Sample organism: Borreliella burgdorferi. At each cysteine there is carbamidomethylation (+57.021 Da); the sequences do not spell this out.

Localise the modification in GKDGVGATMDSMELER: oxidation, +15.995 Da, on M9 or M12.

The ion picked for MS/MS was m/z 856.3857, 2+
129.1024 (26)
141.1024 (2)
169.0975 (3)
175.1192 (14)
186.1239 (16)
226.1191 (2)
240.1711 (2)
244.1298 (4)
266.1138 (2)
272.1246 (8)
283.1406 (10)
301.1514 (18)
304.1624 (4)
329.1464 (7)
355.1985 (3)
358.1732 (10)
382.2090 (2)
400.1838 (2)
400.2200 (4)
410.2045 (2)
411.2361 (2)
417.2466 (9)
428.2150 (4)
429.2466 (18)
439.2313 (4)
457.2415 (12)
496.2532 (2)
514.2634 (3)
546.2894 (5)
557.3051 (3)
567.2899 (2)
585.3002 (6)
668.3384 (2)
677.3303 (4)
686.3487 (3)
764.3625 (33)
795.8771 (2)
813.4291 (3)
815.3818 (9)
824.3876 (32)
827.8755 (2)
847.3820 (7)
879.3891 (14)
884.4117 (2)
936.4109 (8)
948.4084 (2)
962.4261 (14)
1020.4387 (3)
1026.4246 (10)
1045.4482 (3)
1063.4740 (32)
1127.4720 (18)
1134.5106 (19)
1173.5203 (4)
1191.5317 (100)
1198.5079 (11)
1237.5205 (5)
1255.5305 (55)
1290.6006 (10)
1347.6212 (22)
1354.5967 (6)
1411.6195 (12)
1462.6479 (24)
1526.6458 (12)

The site of modification is M9; the peptide is GKDGVGATM(ox)DSMELER. Ion evidence (y5 at 677.3303, y6 at 764.3625 and y7 at 879.3891) fits M9, not M12.

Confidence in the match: almost certain
Assignments: y11-CH4SO = 1191.5317 | y11 = 1255.5305 | y6 = 764.3625 | y9-CH4SO = 1063.4740 | p-CH4SO²⁺ = 824.3876 | y14-CH4SO = 1462.6479 | y13-CH4SO = 1347.6212 | y10-CH4SO = 1134.5106 | y9 = 1127.4720 | b3 = 301.1514 | a5 = 429.2466 | b2 = 186.1239 | y8-CH4SO = 962.4261 | y7 = 879.3891 | y1 = 175.1192 | b5 = 457.2415 | y14 = 1526.6458 | y13 = 1411.6195 | y10 = 1198.5079 | y8 = 1026.4246 | b4 = 358.1732 | y12-CH4SO = 1290.6006 | b3-H2O = 283.1406 | y3 = 417.2466 | internal DGV = 272.1246 | internal DGVG = 329.1464 | p-H2O²⁺ = 847.3820 | b7 = 585.3002 | y12 = 1354.5967 | y4 = 546.2894 | y11-H2O = 1237.5205 | y5 = 677.3303 | b5-H2O = 439.2313 | y3-NH3 = 400.2200 | y2 = 304.1624 | internal KD = 244.1298 | b2-NH3 = 169.0975 | a7 = 557.3051 | b6 = 514.2634 | b8 = 686.3487 | b10 = 948.4084 | b8-H2O = 668.3384 | b7-H2O = 567.2899 | y15-CH4SO²⁺ = 795.8771 | b6-H2O = 496.2532 | y15²⁺ = 827.8755 | b10-CH4SO = 884.4117